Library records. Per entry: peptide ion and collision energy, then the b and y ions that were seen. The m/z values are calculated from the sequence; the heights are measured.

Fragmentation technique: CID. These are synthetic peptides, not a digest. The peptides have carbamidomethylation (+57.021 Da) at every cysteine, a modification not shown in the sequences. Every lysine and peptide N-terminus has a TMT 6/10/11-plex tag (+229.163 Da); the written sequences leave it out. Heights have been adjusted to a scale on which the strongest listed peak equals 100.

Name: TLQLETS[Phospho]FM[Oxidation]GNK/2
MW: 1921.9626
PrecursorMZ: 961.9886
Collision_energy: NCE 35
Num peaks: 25
331.218 13 b1
376.276 73 y1
444.302 27 b2
490.319 10 y2
504.725 3 y6^2
547.340 30 y3
572.361 63 b3
619.770 13 y8^2
676.312 10 y9^2
685.445 47 b4
694.376 17 y4
740.341 10 y10^2
796.883 13 y11^2
814.487 100 b5
841.444 70 y5
915.535 87 b6
1008.442 13 y6
1082.533 3 b7
1109.490 20 y7
1238.533 3 y8
1351.617 17 y9
1376.637 10 b9
1433.658 7 b10
1547.701 17 b11
1592.759 7 y11

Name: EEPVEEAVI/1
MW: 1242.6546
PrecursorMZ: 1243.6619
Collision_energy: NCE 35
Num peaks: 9
359.213 2 b1
488.255 16 b2
585.308 3 b3
684.377 10 b4
756.414 2 y7
813.419 24 b5
942.462 39 b6
1013.499 69 b7
1112.567 100 b8

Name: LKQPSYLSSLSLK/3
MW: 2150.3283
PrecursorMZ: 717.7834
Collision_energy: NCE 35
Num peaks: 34
343.254 7 b1
345.242 1 y4^2
350.760 6 b2^2
376.276 35 y1
414.789 17 b3^2
463.315 2 b4^2
488.816 4 y7^2
489.360 27 y2
506.831 23 b5^2
570.347 1 y8^2
576.392 78 y3
588.363 44 b6^2
613.863 1 y9^2
644.905 100 b7^2
662.390 3 y10^2
688.421 68 b8^2
689.476 34 y4
700.512 12 b2
731.937 31 b9^2
776.508 28 y5
788.479 41 b10^2
828.571 9 b3
831.995 45 b11^2
863.540 52 y6
888.537 9 b12^2
905.048 13 y12^2
976.624 17 y7
1012.656 3 b5
1139.687 6 y8
1175.719 3 b6
1226.719 1 y9
1288.803 3 b7
1323.772 6 y10
1451.831 1 y11

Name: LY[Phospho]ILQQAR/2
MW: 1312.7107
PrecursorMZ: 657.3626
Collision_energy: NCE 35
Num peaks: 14
246.156 14 y2
343.254 24 b1
374.215 37 y3
486.239 1 y7^2
502.273 32 y4
586.284 27 b2
615.357 33 y5
699.368 55 b3
728.441 19 y6
812.452 93 b4
940.511 100 b5
971.471 48 y7
1068.569 49 b6
1139.606 47 b7

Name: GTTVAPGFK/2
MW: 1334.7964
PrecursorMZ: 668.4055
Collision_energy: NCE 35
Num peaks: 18
287.192 4 b1
376.276 18 y1
388.239 8 b2
424.266 1 y6^2
474.789 1 y7^2
489.287 28 b3
523.344 11 y2
580.366 10 y3
588.355 60 b4
659.393 67 b5
677.418 100 y4
748.456 57 y5
756.445 2 b6
813.467 5 b7
847.524 13 y6
948.572 10 y7
960.535 7 b8
1049.619 5 y8